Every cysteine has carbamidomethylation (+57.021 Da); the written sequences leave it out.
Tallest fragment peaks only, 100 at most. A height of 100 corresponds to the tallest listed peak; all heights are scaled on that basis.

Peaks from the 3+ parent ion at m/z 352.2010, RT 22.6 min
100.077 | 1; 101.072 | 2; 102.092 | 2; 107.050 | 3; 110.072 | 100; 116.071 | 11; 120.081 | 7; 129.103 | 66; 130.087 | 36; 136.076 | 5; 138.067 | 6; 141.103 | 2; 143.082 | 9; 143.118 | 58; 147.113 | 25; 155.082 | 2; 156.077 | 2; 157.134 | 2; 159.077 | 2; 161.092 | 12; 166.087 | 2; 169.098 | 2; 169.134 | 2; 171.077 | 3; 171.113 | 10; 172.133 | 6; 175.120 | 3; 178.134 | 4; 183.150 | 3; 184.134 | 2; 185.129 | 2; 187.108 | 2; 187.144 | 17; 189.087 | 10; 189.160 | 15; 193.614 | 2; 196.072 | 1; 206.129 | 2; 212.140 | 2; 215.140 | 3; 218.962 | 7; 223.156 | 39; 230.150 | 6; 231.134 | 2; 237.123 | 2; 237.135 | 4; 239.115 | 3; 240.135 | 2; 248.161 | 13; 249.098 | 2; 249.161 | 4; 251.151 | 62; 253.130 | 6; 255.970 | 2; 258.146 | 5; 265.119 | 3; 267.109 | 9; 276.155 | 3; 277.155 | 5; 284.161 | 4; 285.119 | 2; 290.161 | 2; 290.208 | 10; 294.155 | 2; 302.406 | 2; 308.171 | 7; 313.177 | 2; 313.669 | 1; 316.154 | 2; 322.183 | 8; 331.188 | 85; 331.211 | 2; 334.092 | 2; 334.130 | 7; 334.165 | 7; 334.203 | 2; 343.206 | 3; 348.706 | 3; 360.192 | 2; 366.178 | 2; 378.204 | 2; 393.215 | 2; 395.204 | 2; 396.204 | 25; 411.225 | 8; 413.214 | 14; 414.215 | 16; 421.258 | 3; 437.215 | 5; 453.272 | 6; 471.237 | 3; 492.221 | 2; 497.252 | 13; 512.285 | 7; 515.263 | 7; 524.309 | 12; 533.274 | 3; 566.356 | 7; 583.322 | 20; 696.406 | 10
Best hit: AVSTIAVHEK
Confidence in the match: 0.99
Runners-up: n/a
Modified residues: none
Elemental formula: C46H79N13O15
Precursor error: -0.7 ppm
Share of listed intensity explained: 41%
Bonds covered: 8 of 9
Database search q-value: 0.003
Organism: Homo sapiens
Order taken from the database: A1-V2
Peak annotations: Imm-H 110.07; y1-H2O 129.10; a2 143.12; y1-NH3 130.09; y1 147.11; y5 583.32; y3 413.21; b2 171.11; y6 696.41; internal-AVH 308.17; y4 512.29; a3 230.15; b3 258.15; internal-AVHE 437.22; y2 276.16; y6²⁺ 348.71; internal-IAVH 421.26; b3-H2O 240.14; y3-H2O 395.20; internal-VHE 366.18

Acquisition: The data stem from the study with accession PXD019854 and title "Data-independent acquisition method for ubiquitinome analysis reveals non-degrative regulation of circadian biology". The sample was taken from Homo sapiens. Conditions of this sample: strain: U2OS; material: cells; treatment: MG132 (proteasome inhibitor); dose: 10 µM; time: 4 h; medium: DMEM with 10% fetal bovine serum; extract: diGly (K-ε-GG) antibody enrichment; fraction: pool P2. The digesting enzyme was trypsin. Data were collected with HCD fragmentation on Q Exactive.